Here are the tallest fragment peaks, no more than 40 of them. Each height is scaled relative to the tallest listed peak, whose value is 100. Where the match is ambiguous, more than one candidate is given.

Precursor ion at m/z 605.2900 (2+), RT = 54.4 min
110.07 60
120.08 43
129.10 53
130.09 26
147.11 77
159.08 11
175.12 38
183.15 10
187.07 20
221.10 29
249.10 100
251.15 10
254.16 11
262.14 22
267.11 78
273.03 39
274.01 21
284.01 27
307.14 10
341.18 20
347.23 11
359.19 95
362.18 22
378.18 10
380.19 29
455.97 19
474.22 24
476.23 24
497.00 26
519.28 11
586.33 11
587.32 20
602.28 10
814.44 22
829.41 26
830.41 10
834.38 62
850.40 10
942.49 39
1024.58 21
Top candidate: EHLNIQDPDK at M+1, 90%
Chemical formula: C51H81N15O19
Monoisotopic mass: 1207.5833 Da
Explained intensity: 58%
Bonds covered: 7 of 9
From protein: Spermatogenesis-defective protein 39 homolog (VIPAS39, Q9H9C1)
Position in protein: 260-269
Protein's organism: Homo sapiens
Order taken from the database: E1-H2, N4-I5
Peak assignments: Imm-H (110.07), y1-H2O+ (129.10), y1-NH3+ (130.09), y1+ (147.11), b2-H2O+ (249.10), int HL (251.15), y2+ (262.14), b2+ (267.11), y3-H2O+ (341.18), y3+ (359.19), b3-H2O+ (362.18), b3+ (380.19), y4+ (474.22), b4-H2O+ (476.23), y5+ (602.28), b7+ (850.40), y8+ (942.49)

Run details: Sample origin: Homo sapiens. Experimental condition: strain: HEK293T; material: cells; method: Q Exactive, data-dependent MS/MS. The digesting enzyme was trypsin. Which fragmentation method? HCD.